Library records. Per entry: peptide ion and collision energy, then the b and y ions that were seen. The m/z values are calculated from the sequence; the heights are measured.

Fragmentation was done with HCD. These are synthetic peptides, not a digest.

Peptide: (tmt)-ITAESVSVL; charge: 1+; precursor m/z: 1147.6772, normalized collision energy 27
<peaks>
343.254  27 = b1
444.302  19 = b2
515.339  24 = b3
644.382  61 = b4
731.414  59 = b5
805.430  2 = y8
830.482  100 = b6
917.514  82 = b7
1016.583  72 = b8
</peaks>

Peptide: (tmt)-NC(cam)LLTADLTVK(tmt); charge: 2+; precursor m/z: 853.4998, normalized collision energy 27
<peaks>
344.213  30 = b1
376.276  91 = y1
475.344  31 = y2
504.244  27 = b2
576.392  27 = y3
617.328  55 = b3
689.476  100 = y4
730.412  60 = b4
804.503  28 = y5
831.460  74 = b5
875.540  38 = y6
902.497  22 = b6
976.588  46 = y7
1017.524  91 = b7
1089.672  24 = y8
1130.608  17 = b8
1202.756  9 = y9
1231.655  11 = b9
1330.724  13 = b10
1362.786  10 = y10
</peaks>

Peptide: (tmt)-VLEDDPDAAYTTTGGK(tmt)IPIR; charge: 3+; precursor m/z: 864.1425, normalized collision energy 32
<peaks>
175.119  11 = y1
329.239  33 = b1
385.256  22 = y3
442.323  11 = b2
571.365  11 = b3
686.392  22 = b4
718.427  11 = y11++
789.464  44 = y13++
801.419  100 = b5
895.504  100 = y15++
953.018  22 = y16++
1013.499  22 = b7
1155.573  11 = b9
</peaks>

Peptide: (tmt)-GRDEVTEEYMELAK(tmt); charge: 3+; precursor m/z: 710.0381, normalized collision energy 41
<peaks>
279.664  19 = b3++
287.192  2 = b1
344.185  22 = b4++
376.276  98 = y1
393.719  5 = b5++
443.293  5 = b2
444.243  7 = b6++
447.313  100 = y2
508.764  34 = b7++
558.320  9 = b3
560.397  32 = y3
573.285  60 = b8++
654.817  27 = b9++
687.362  8 = b4
689.440  40 = y4
720.337  4 = b10++
784.859  7 = b11++
786.431  5 = b5
820.480  16 = y5
887.478  2 = b6
983.543  4 = y6
1016.521  15 = b7
1145.564  21 = b8
1308.627  7 = b9
1439.667  2 = b10
</peaks>

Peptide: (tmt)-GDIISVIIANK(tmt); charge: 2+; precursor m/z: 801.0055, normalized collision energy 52
<peaks>
287.192  6 = b1
376.276  6 = y1
402.219  100 = b2
487.316  9 = y7++
490.319  3 = y2
515.303  23 = b3
561.356  4 = y3
600.400  4 = y9++
628.387  13 = b4
674.440  1 = y4
715.419  14 = b5
814.487  3 = b6
</peaks>

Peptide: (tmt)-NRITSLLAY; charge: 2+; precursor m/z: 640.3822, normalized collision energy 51
<peaks>
182.081  100 = y1
253.118  15 = y2
344.213  45 = b1
357.727  11 = b4++
401.243  31 = b5++
457.785  7 = b6++
500.314  35 = b2
613.398  4 = b3
714.446  15 = b4
801.478  35 = b5
914.562  7 = b6
</peaks>

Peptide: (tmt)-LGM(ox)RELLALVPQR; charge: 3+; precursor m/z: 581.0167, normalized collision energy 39
<peaks>
175.119  100 = y1
200.619  4 = y3++
250.153  1 = y4++
303.178  3 = y2
343.254  13 = b1
352.210  8 = b4++
400.230  65 = y3
400.276  6 = b2
416.731  5 = b5++
473.273  3 = b6++
499.299  27 = y4
529.815  6 = b7++
547.311  4 = b3
565.334  30 = b8++
597.870  21 = y10++
612.383  35 = y5
621.876  29 = b9++
671.410  14 = b10++
683.420  52 = y6
699.898  1 = y12++
783.966  3 = b12++
796.504  22 = y7
909.588  13 = y8
1038.631  10 = y9
1129.660  1 = b8
</peaks>

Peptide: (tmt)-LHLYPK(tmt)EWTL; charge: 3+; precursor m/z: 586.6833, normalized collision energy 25
<peaks>
132.102  4 = y1
233.150  22 = y2
240.660  5 = b2++
297.202  46 = b3++
343.254  3 = b1
378.734  85 = b4++
419.229  8 = y3
480.313  37 = b2
501.795  59 = y6++
583.326  24 = y7++
593.397  54 = b3
605.889  33 = b6++
639.868  3 = y8++
670.411  54 = b7++
756.461  47 = b4
763.450  43 = b8++
813.974  11 = b9++
905.529  5 = y5
1002.582  100 = y6
1165.646  6 = y7
</peaks>

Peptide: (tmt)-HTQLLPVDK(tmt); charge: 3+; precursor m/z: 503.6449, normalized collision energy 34
<peaks>
298.671  100 = b3++
344.216  45 = y4++
355.213  66 = b4++
367.229  6 = b1
376.276  30 = y1
400.758  2 = y5++
411.755  4 = b5++
468.277  8 = b2
491.303  45 = y2
590.371  20 = y3
596.335  38 = b3
687.424  97 = y4
709.419  35 = b4
800.508  2 = y5
822.503  14 = b5
</peaks>

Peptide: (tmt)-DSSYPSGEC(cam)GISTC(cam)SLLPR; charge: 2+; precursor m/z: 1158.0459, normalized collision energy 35
<peaks>
175.119  21 = y1
272.172  33 = y2
345.197  61 = b1
385.256  12 = y3
432.229  30 = b2
498.340  9 = y4
519.261  88 = b3
585.372  6 = y5
682.325  100 = b4
817.387  6 = y15++
846.450  9 = y7
866.409  12 = b6
923.431  9 = b7
933.482  27 = y8
1046.566  6 = y9
1052.473  18 = b8
1103.588  21 = y10
1212.504  9 = b9
1263.618  24 = y11
1269.526  12 = b10
1382.610  12 = b11
1392.661  6 = y12
1449.682  12 = y13
1536.714  15 = y14
1633.767  67 = y15
1796.831  6 = y16
1970.895  9 = y18
</peaks>

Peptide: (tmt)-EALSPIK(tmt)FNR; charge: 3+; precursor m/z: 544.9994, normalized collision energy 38
<peaks>
175.119  83 = y1
289.162  8 = y2
359.213  54 = b1
397.248  7 = y4++
430.250  50 = b2
436.230  16 = y3
453.790  4 = y5++
502.316  41 = y6++
543.334  76 = b3
545.832  48 = y7++
599.384  100 = b7++
602.374  35 = y8++
630.366  93 = b4
637.893  81 = y9++
672.918  44 = b8++
729.940  85 = b9++
793.488  10 = y4
840.503  10 = b6
906.572  6 = y5
1003.625  25 = y6
1090.657  17 = y7
</peaks>

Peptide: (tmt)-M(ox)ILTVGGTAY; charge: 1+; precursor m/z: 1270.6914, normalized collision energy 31
<peaks>
377.206  57 = b1
490.290  59 = b2
567.277  3 = y6
603.374  75 = b3
704.421  100 = b4
781.409  3 = y8
803.490  53 = b5
860.511  27 = b6
917.533  23 = b7
1018.580  28 = b8
1089.618  26 = b9
</peaks>